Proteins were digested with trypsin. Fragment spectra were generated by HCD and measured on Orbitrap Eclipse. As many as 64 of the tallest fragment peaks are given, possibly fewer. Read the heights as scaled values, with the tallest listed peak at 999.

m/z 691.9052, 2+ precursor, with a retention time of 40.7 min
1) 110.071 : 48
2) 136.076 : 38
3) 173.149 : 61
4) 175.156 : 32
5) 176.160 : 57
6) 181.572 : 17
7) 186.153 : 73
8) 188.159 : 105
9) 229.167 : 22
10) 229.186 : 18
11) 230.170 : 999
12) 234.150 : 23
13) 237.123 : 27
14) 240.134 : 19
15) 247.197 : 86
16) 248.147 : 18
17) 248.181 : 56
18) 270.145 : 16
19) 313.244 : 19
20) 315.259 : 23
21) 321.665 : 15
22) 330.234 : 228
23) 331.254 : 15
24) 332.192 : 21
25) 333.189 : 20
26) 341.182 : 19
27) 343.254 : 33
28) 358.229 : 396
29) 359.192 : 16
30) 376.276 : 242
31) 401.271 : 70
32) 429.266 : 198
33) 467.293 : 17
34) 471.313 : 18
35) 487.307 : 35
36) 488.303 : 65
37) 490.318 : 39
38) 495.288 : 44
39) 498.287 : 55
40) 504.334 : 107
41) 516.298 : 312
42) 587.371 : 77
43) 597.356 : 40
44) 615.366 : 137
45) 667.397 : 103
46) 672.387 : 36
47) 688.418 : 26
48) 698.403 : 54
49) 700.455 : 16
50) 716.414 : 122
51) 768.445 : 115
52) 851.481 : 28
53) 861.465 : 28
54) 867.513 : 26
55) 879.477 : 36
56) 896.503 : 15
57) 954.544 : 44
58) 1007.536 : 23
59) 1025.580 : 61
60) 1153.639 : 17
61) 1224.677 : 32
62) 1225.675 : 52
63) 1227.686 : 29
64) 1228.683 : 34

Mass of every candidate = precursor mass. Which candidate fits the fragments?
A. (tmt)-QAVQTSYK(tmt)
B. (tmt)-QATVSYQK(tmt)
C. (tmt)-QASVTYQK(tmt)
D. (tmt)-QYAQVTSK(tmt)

Answer: C
b and y ion matches: 6 for A, 10 for B, 14 for C and 4 for D.

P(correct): 99%
Annotated peaks: 136.08 [immonium Y], 230.17 [tag ion], 330.23 [a1], 358.23 [b1], 359.19 [int. ASVT], 376.28 [y1], 401.27 [a2], 429.27 [b2], 487.31 [y2-NH3], 488.30 [a3], 498.29 [b3-H2O], 504.33 [y2], 516.30 [b3], 587.37 [a4], 597.36 [b4-H2O], 615.37 [b4], 667.40 [y3], 688.42 [a5], 698.40 [b5-H2O], 716.41 [b5], 768.45 [y4], 851.48 [a6], 861.47 [b6-H2O], 867.51 [y5], 879.48 [b6], 954.54 [y6], 1007.54 [b7], 1025.58 [y7]